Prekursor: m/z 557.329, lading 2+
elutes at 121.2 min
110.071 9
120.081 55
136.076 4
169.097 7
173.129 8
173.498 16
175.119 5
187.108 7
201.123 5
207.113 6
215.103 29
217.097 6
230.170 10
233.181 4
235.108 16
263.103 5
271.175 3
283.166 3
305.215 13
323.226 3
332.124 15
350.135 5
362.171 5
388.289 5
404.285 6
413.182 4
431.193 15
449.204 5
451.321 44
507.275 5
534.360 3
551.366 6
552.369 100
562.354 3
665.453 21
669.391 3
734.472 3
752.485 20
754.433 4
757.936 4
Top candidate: VDFSITK[+304.2071] (confidence 98%)
Modifications: a TMTpro tag on K7 | Intensity explained: 78% | Bond coverage: 5 of 6 | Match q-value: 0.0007 | Protein: Transformer-2 protein homolog beta (Tra2b, P62996) | Position in protein: 191-197
Peak assignments: 120.081 Imm-F; 173.129 SI-CO internal; 187.108 a2; 201.123 SI internal; 207.113 FS-CO internal; 215.103 b2; 217.097 FS-H2O internal; 235.108 FS internal; 263.103 DF internal; 305.215 whole tag; 332.124 DFS-H2O internal; 350.135 DFS internal; 362.171 b3; 431.193 b4-H2O; 449.204 b4; 451.321 y1; 534.360 y2-H2O; 552.369 y2; 665.453 y3; 734.472 y4-H2O; 752.485 y4

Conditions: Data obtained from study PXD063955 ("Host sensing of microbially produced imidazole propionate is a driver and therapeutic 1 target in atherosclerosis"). This one is from Mus musculus. Protease for the digest: trypsin. Data were collected with HCD fragmentation on Orbitrap Fusion.